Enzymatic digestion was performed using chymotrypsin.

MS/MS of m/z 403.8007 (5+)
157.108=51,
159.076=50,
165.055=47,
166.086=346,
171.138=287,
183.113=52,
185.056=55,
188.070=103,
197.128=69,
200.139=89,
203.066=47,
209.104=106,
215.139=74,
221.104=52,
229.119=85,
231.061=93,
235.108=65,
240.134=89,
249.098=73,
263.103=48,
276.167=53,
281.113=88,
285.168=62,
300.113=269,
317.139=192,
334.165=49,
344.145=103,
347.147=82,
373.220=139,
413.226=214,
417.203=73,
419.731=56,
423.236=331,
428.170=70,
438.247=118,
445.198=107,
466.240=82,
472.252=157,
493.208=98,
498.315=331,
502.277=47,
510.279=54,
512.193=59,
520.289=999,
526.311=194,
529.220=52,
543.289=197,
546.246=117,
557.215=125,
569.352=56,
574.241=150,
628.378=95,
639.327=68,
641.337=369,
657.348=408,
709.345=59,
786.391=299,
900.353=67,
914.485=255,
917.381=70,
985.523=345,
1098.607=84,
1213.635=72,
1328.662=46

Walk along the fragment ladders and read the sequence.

From precursor m/z 403.8007 and charge 5+, the neutral mass comes to 2013.967 Da.

y fragments, read from the C-terminus, starting with one water and one proton (19.018):
y1 166.086: +147.068 = F
y3 423.236: +257.150 = a mass that would fit E + K, or R + T
y4 520.289: +97.053 = P
y5 657.348: +137.059 = H
y6 786.391: +129.043 = E
y7 914.485: +128.094 = K
y8 985.523: +71.038 = A
y9 1098.607: +113.084 = L/I
y10 1213.635: +115.028 = D
y11 1328.662: +115.027 = D
From the last y ion to the whole peptide (MH+): 686.31 = an open gap

Reading the b ions from the N-terminus, with a proton (1.007) as the start:
b2 317.139: +316.132 = a mass that would fit C(+57.02) + R
b3 445.198: +128.059 = Q
b4 574.241: +129.043 = E
b? 917.381: +343.140 = an open gap

Across the two ladders, b 574.241 to the complement of y 1328.662: 113.08 = L/I

That gives [316.132]QELDDLAKEHP[257.150]F; these steps do not settle the rest. Mass does not tell L from I, so L stands for either.

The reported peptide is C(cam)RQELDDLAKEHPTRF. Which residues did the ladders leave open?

316.132 Da is C(cam)R, whose residues add up to 316.132.
257.150 Da is TR, whose residues add up to 257.149.
The peptide's calculated mass is 2013.969 Da.

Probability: 99%
Ion assignments:
ion	m/z
y4	520.289
y5	657.348
y1	166.086
y8	985.523
y3	423.236
y6	786.391
b2-NH3	300.113
y7	914.485
b2	317.139
b4	574.241
b4-NH3	557.215
a4	546.246
b3	445.198
internal-LDD	344.145
internal-DD	231.061
internal-AK	200.139
internal-LD	229.119
y9	1098.607
internal-AKEH	466.240
a3	417.203
y10	1213.635
b7	917.381
b3-NH3	428.170
b7-NH3	900.353
internal-RQ	285.168
b2(2+)	159.076
y4-H2O	502.277
internal-DD-CO	203.066
y11	1328.662